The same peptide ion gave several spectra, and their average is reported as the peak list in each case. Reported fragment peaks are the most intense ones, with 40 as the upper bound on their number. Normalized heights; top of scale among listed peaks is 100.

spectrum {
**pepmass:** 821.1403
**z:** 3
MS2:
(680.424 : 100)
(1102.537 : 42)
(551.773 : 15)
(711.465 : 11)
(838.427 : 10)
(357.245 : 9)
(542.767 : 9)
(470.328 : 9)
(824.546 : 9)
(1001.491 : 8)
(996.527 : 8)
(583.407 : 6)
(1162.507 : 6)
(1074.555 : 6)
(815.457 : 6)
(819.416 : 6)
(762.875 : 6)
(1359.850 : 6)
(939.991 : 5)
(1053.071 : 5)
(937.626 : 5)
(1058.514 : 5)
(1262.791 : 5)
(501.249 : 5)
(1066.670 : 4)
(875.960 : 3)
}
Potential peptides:
- RPINLEDYTPPVELLQILPLK (99%)
Modifications: none
Molecular formula: C115H189N27O32
Explained intensity: 96%
Backbone bonds with an ion: 11 of 20
Ion assignments:
357.245 y3
470.328 y4
501.249 b8^2+
542.767 b9-H2O^2+
551.773 b9^2+
583.407 y5
680.424 y12^2+
711.465 y6
762.875 b13^2+
815.457 parent-NH3^3+
819.416 b14^2+
824.546 y7
838.427 b7
875.960 b15^2+
937.626 y8
939.991 b16^2+
996.527 b17^2+
1001.491 b8
1053.071 b18^2+
1066.670 y9
1074.555 a9
1102.537 b9
1262.791 y11
1359.850 y12

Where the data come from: Biological source: Zea mays. Frag. method: CID.